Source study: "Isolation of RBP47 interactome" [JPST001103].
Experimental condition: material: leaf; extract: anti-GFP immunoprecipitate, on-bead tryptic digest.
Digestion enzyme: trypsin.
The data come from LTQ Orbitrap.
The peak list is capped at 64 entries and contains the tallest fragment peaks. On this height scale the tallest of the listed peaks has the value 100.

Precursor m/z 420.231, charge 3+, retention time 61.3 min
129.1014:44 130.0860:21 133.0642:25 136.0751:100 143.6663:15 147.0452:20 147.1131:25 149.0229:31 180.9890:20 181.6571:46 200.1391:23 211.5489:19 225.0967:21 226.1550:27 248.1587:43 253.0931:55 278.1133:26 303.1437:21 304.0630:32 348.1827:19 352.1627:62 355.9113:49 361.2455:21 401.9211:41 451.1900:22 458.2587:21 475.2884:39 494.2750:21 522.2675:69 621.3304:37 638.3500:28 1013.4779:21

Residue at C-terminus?
Lysine, written K.

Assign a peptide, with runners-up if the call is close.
{"VDHLGVYNLTK": "99%"}

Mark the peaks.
{"147.1131": "y1 +K", "248.1587": "y2 +T", "361.2455": "y3 +L", "475.2884": "y4 +N", "638.3500": "y5 +Y", "352.1627": "b3 +VDH", "522.2675": "b5 +LG", "621.3304": "b6 +V", "129.1014": "y1-H2O", "130.0860": "y1-NH3", "458.2587": "y4-NH3", "494.2750": "a5", "225.0967": "DH-CO internal", "253.0931": "DH internal", "278.1133": "YN internal", "136.0751": "Y immonium"}

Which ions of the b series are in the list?
b3, b5 and b6.